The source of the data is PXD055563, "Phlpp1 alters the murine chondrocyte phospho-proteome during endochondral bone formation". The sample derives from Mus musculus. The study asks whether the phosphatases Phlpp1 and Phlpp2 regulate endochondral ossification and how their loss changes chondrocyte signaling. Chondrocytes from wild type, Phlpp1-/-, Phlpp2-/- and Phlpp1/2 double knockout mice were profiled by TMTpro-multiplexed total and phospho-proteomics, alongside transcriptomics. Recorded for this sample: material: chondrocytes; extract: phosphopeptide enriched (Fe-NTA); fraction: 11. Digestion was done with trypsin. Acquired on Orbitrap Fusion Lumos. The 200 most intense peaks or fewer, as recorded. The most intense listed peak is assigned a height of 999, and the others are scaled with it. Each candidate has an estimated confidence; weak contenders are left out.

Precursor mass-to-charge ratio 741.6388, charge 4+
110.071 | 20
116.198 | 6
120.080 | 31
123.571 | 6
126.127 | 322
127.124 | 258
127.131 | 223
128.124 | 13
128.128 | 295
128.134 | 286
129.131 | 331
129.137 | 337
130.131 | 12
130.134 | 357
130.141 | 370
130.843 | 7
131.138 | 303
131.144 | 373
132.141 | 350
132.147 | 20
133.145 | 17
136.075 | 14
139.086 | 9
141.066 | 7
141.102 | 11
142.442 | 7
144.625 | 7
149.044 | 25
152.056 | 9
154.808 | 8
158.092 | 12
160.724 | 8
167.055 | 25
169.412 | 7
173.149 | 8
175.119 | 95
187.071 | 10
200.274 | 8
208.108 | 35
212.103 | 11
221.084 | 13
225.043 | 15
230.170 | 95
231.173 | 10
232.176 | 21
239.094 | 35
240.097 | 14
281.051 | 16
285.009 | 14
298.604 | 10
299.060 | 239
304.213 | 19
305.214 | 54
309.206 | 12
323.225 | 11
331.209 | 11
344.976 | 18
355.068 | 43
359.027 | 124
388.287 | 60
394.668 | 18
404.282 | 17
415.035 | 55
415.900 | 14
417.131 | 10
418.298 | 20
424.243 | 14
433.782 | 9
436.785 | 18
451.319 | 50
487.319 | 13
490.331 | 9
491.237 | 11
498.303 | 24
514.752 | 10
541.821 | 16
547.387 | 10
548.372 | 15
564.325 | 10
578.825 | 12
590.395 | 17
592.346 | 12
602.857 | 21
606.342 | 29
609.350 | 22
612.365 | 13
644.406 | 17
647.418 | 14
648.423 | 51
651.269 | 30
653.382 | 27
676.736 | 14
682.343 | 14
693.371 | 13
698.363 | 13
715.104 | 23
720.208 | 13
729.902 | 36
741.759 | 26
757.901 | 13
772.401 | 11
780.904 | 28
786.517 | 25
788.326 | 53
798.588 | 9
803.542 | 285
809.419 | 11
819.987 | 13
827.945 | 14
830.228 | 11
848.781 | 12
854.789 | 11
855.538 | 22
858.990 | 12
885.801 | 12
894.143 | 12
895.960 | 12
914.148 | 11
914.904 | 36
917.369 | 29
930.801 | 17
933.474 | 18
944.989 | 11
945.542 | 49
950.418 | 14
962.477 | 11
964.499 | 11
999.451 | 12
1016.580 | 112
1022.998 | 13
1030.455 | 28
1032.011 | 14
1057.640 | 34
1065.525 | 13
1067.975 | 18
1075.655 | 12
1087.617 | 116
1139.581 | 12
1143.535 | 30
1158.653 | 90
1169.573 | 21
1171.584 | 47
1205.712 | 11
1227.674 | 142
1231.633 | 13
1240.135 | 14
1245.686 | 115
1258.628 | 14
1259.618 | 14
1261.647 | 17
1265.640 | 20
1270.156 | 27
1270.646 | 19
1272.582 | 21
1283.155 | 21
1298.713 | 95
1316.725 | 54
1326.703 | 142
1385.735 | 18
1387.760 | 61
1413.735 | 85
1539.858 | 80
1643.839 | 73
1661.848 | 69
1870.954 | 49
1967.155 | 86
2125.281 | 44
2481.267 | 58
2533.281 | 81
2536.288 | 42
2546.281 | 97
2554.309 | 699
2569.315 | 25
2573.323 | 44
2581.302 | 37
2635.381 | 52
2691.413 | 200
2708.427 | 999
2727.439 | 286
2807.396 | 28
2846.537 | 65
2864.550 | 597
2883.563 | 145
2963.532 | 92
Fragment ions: 175.119 is y1, 304.213 is y2^2, 803.542 is y4, 433.782 is b2^2, 498.303 is b3^2, 541.821 is b4^2, 606.342 is b5^2, 1326.703 is b6, 1413.735 is b7, 780.904 is b8^2, 1661.848 is b9, 933.474 is b11^2, 158.092 is y1-NH3, 590.395 is y2-NH3, 786.517 is y4-NH3, 436.785 is y5-H3PO4^2, 1057.640 is y7-H3PO4, 602.857 is y8-H3PO4^2, 1385.735 is y9-H2O, 653.382 is y9-H3PO4^2, 693.371 is y9-H2O^2, 1539.858 is y11-H3PO4, 827.945 is y12-H3PO4^2, 1870.954 is y14-H3PO4, 698.363 is b7-H2O^2, 1643.839 is b9-H2O, 895.960 is b10-H2O^2, 1032.011 is b13-H3PO4^2, 1298.713 is a6, 2963.532 is prec, 120.080 is immonium F, 305.214 is intact tag, 126.127 is tag reporter, 127.124 is tag reporter, 127.131 is tag reporter, 128.124 is tag reporter, 128.128 is tag reporter, 128.134 is tag reporter, 129.131 is tag reporter, 129.137 is tag reporter, 130.131 is tag reporter, 130.134 is tag reporter, 130.141 is tag reporter, 131.138 is tag reporter, 131.144 is tag reporter, 132.141 is tag reporter, 132.147 is tag reporter, 133.145 is tag reporter
Peptide matches:
1. (tmtpro)-K(tmtpro)EESEDSFTFGQS(ph)PVK(tmtpro)R: 99%
Formula: C109[13C]21H207N26[15N]6O43P
Theoretical neutral mass: 2962.5259 Da
Error: +0.1 ppm
Bonds covered: 12 of 16
Order not fixed by the main ion series: K1-E2, F10-G11, Q12-S13, P14-V15